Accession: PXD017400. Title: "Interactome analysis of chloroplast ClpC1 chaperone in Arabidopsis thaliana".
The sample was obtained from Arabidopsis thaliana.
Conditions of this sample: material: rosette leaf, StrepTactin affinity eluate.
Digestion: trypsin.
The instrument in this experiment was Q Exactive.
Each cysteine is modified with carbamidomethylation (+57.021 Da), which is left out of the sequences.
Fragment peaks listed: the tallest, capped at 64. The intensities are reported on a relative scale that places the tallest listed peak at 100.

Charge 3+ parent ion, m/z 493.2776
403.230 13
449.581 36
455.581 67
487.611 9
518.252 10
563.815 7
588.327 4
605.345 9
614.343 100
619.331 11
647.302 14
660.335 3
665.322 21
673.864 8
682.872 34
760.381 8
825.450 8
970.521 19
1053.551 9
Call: LHTRPLLEDLDR (confidence 99%)
Modified residues: none; Chemical formula: C64H108N20O20; Explained intensity: 75%; Bonds covered: 9 of 11; Termini: one end was not made by the enzyme; Order not shown by the fragments: L10-R12
Fragment annotation:
ion	m/z
y3	403.230
y4	518.252
y5	647.302
y6	760.381
y8	970.521
y9++	563.815
y10++	614.343
y11++	682.872
y11+++	455.581
b5	605.345
y11-H2O++	673.864
b5-NH3	588.327